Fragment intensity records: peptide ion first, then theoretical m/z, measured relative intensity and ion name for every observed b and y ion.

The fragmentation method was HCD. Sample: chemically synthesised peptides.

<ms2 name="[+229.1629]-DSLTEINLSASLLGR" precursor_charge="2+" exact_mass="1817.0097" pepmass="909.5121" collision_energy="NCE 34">
<mz_array>175.119 232.140 345.197 432.229 458.309 545.313 616.378 646.361 703.410 775.404 816.494 888.488 930.537 1002.531 1043.621 1115.615 1172.663 1202.647 1273.711 1360.716 1386.795 1473.827 1586.884 1643.905</mz_array>
<intensity_array>46 18 100 60 8 62 13 37 28 81 18 53 45 33 37 17 20 9 38 6 10 26 3 4</intensity_array>
<assignment>"y1" "y2" "b1" "b2" "y4" "b3" "y6" "b4" "y7" "b5" "y8" "b6" "y9" "b7" "y10" "b8" "y11" "b9" "y12" "b11" "y13" "y14" "b13" "b14"</assignment>
</ms2>

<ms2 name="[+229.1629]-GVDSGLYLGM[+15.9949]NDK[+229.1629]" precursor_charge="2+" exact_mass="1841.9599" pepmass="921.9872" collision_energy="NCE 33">
<mz_array>287.192 376.276 386.260 491.303 501.287 588.319 605.346 645.341 752.381 758.425 809.402 921.488 922.487 1034.572 1085.550 1091.593 1342.687 1467.699</mz_array>
<intensity_array>5 44 8 4 43 7 6 8 1 14 5 35 100 11 2 4 3 3</intensity_array>
<assignment>"b1" "y1" "b2" "y2" "b3" "b4" "y3" "b5" "y4" "b6" "y5" "b7" "y6" "b8" "y7" "b9" "y10" "b12"</assignment>
</ms2>

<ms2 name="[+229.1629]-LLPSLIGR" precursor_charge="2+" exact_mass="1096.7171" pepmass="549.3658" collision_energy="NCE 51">
<mz_array>175.119 232.140 343.254 345.224 456.338 458.309 545.341 553.391 640.423 642.393 753.507 755.477</mz_array>
<intensity_array>64 16 100 9 86 6 7 8 37 22 3 6</intensity_array>
<assignment>"y1" "y2" "b1" "y3" "b2" "y4" "y5" "b3" "b4" "y6" "b5" "y7"</assignment>
</ms2>

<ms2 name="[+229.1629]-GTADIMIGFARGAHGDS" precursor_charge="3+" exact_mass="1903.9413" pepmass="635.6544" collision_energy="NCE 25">
<mz_array>415.157 487.726 544.268 574.303 666.330 681.874 687.387 745.903 770.354 814.432 818.428 917.422 974.444 1087.528</mz_array>
<intensity_array>33 33 44 44 22 22 100 67 11 44 78 22 56 11</intensity_array>
<assignment>"y4" "y10++" "y11++" "b4" "y13++" "b11++" "b5" "b13++" "y8" "b14++" "b6" "y9" "y10" "y11"</assignment>
</ms2>

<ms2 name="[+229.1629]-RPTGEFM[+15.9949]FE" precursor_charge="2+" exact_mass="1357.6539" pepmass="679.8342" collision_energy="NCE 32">
<mz_array>148.060 295.129 321.200 385.722 386.271 442.164 459.256 532.773 584.372 589.233 606.308 641.393 770.436 917.504 973.397 1064.540 1211.608</mz_array>
<intensity_array>15 45 2 34 18 6 43 100 1 1 25 4 26 22 3 16 1</intensity_array>
<assignment>"y1" "y2" "b4++" "b5++" "b1" "y3" "b6++" "b7++" "b3" "y4" "b8++" "b4" "b5" "b6" "y8" "b7" "b8"</assignment>
</ms2>